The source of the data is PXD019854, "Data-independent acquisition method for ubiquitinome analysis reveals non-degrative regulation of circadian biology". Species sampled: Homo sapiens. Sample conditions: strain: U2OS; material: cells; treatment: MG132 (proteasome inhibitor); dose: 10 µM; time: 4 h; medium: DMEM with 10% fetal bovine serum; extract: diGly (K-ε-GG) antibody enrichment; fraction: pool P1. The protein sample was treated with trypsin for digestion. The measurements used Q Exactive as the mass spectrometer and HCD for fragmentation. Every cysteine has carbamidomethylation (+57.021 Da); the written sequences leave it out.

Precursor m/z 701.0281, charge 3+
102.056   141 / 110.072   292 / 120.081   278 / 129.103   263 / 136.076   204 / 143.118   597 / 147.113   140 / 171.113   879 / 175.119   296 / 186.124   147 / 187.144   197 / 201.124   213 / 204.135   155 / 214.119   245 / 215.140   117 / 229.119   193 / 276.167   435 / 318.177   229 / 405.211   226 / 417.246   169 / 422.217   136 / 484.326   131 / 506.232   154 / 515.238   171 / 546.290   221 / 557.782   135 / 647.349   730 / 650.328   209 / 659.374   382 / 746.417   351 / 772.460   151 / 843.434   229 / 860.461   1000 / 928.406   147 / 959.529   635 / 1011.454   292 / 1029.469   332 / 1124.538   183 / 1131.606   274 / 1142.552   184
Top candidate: VENGHIYDTIVNVK[GG]ETR
Match confidence: 99%
Not ruled out: -
Mods: a diglycine remnant of ubiquitin on K14; Formula: C90H145N27O31; Intensity explained: 64%; Backbone bonds with an ion: 10 of 16; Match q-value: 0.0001; Protein's organism: Homo sapiens; Neutral mass: 2100.062 Da; Order not shown by the fragments: V1-E2, N3-I6, Y7-T9
Interpreted peaks: 102.06 (imm E); 110.07 (imm H); 136.08 (imm Y); 175.12 (y1); 186.12 (internal-VN-CO); 187.14 (internal-TI-CO); 201.12 (a2); 214.12 (internal-VN); 215.14 (internal-TI); 229.12 (b2); 276.17 (y2); 405.21 (y3); 422.22 (y6-NH3 2+); 506.23 (b9-H2O 2+); 515.24 (b9 2+); 647.35 (y4); 650.33 (b6); 746.42 (y5); 843.43 (y6-NH3); 860.46 (y6); 959.53 (y7); 1011.45 (b9-H2O); 1029.47 (b9); 1124.54 (b10-H2O); 1142.55 (b10)